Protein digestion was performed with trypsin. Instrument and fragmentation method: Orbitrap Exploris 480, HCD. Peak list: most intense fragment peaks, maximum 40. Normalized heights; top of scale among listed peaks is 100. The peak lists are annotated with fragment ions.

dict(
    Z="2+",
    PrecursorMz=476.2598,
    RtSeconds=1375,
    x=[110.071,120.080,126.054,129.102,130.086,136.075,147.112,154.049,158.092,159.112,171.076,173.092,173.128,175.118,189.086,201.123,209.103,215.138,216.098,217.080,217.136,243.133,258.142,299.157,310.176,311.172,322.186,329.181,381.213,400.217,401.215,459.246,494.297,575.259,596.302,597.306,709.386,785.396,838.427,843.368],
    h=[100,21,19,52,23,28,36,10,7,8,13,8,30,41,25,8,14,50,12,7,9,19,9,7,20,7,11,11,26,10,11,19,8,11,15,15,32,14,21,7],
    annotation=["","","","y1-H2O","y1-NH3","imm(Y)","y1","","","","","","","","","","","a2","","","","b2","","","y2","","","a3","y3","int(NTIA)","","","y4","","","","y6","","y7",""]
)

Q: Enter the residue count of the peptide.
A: Residues: 8.

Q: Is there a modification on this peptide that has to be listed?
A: No, none to report.

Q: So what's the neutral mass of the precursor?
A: The m/z less the proton mass (1.00728), all multiplied by 2, is 950.505 Da.

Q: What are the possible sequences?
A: LENTIAYK
Confidence in the match: 0.99
Alternatives: none found

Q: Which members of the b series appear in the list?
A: b2.